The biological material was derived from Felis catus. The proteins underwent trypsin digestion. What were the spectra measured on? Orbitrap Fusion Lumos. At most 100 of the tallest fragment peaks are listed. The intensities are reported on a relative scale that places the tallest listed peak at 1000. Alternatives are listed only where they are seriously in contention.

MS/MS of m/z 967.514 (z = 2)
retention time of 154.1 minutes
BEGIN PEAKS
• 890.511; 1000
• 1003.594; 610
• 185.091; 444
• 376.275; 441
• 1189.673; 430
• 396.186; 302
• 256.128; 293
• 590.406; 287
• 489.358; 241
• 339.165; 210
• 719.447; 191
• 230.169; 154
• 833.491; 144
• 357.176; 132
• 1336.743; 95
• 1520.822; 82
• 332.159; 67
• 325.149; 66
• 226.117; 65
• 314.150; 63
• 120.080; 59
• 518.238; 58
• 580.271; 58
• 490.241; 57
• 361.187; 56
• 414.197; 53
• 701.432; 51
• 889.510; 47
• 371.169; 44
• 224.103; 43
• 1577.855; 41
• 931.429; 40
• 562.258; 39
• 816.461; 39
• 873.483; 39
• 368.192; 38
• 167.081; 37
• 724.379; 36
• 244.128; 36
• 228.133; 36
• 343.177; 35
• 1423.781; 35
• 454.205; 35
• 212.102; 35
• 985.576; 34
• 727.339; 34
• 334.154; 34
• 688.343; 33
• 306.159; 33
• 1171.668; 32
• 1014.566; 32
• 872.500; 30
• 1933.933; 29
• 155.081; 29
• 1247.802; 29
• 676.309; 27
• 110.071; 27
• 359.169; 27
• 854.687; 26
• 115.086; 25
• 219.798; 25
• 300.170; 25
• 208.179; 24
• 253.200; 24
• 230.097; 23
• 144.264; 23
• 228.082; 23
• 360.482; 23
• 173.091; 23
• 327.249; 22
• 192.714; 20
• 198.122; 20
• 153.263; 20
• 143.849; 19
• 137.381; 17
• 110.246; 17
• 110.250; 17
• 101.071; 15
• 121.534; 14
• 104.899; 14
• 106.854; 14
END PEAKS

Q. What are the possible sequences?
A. (ac)-AAATGPSFWLGNETLK(tmt) [very high]

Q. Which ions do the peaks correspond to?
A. 120.080 (imm F), 155.081 (internal GP), 167.081 (b(2)-18), 173.091 (internal AT), 185.091 (b(2)), 226.117 (internal AAT-18), 228.133 (a(3)), 230.169 (cleaved tag), 244.128 (internal AAT), 256.128 (b(3)), 300.170 (internal WL), 306.159 (internal FW-28), 314.150 (internal PSF-18), 332.159 (internal PSF), 334.154 (internal FW), 339.165 (b(4)-18), 357.176 (b(4)), 376.275 (y(1)), 396.186 (b(5)-18), 414.197 (b(5)), 489.358 (y(2)), 518.238 (internal PSFW), 580.271 (b(7)-18), 590.406 (y(3)), 688.343 (internal PSFWLG), 701.432 (y(4)-18), 719.447 (y(4)), 727.339 (b(8)-18), 816.461 (y(5)-17), 833.491 (y(5)), 872.500 (y(6)-18), 873.483 (y(6)-17), 890.511 (y(6)), 931.429 (b(9)), 985.576 (y(7)-18), 1003.594 (y(7)), 1171.668 (y(8)-18), 1189.673 (y(8)), 1336.743 (y(9)), 1423.781 (y(10)), 1520.822 (y(11)), 1577.855 (y(12))

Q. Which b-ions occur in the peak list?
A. b2, b3, b4, b5 and b9.

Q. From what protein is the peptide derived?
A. Xaa-Pro dipeptidase (PEPD, A0ABI7X468), residues 2 to 17.

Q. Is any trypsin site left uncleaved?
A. No site was missed.